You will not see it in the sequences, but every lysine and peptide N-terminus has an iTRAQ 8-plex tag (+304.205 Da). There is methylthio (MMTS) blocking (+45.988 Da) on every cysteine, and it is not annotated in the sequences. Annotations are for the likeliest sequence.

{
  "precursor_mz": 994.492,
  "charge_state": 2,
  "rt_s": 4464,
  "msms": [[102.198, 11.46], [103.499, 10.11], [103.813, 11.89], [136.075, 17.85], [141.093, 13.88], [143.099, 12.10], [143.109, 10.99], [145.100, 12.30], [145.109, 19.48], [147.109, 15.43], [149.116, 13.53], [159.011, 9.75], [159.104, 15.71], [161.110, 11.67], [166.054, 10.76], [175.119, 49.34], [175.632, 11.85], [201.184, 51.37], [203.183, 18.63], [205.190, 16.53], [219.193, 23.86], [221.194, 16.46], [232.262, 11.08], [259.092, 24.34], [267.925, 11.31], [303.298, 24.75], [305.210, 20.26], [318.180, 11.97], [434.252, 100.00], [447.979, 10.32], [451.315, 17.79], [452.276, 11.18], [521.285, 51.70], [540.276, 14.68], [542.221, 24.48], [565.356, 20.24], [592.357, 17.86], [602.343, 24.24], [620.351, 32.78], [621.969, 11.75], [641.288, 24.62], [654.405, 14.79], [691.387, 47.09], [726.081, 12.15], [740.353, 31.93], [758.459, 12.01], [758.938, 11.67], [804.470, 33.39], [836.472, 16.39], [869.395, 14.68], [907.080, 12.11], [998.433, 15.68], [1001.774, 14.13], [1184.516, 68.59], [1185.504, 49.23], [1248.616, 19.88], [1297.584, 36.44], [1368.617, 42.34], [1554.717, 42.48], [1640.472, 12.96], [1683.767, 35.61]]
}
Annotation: 175.119: y(1) +R; 542.221: y(4) +AFC; 641.288: y(5) +V; 740.353: y(6) +V; 869.395: y(7) +E; 998.433: y(8) +E; 1297.584: y(11) +LGE; 1368.617: y(12) +A; 1554.717: y(14) +SV; 434.252: b(1) +E; 521.285: b(2) +S; 620.351: b(3) +V; 691.387: b(4) +A; 804.470: b(5) +L; 1248.616: b(9); 602.343: b(3)-H2O; 592.357: a(3); 259.092: internal EE; 318.180: internal VAF; 305.210: intact tag
Rank 1: ESVALGEEEVVAFCR
Certainty: 99%
Modifications: only the fixed ones; Share of listed intensity explained: 48%; Cleavages seen: 11 of 14; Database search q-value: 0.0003; Measured neutral mass: 1986.969 Da

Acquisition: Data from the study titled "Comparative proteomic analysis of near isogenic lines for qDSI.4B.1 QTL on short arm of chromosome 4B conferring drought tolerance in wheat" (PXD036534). This one is from Triticum aestivum. The sample: strain: near-isogenic line pair qDSI.4B.1-8; material: flag leaf; time: 7 days after anthesis; fraction: 8. Peptides were generated by digestion with trypsin. Mass spectrometer used: Q Exactive HF.